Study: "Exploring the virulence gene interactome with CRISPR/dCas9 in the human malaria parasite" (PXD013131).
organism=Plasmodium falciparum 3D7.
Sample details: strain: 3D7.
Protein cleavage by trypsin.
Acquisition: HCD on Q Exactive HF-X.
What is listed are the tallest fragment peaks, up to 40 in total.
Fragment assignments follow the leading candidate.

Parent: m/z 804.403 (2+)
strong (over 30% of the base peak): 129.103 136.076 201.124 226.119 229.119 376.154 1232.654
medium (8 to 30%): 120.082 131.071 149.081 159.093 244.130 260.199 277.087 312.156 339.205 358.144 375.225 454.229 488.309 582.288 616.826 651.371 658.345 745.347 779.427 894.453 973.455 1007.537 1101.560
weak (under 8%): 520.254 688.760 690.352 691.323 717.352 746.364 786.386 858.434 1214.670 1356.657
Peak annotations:
imm(Y) 136.08
a2 201.12
internal PQ 226.12
b2 229.12
internal DK 244.13
y2 260.20
internal EM[Oxidation] 277.09
b3-CH4SO 312.16
internal PQL 339.21
b3-H2O 358.14
y3 375.23
b3 376.15
internal PQLD 454.23
y4 488.31
internal PQLDQ 582.29
y10²⁺ 616.83
y5 651.37
y11-CH4SO²⁺ 658.35
y11²⁺ 690.35
internal PQLDQY 745.35
y12-NH3²⁺ 746.36
y6 779.43
y7 894.45
y8 1007.54
y10 1232.65
Interpretation: VEM[Oxidation]PQLDQYLDKL
Match probability: 99%
Modified residues: oxidation on M3; Chemical formula: C71H114N16O24S; Order not fixed by the main ion series: V1-E2, P4-Q5, K12-L13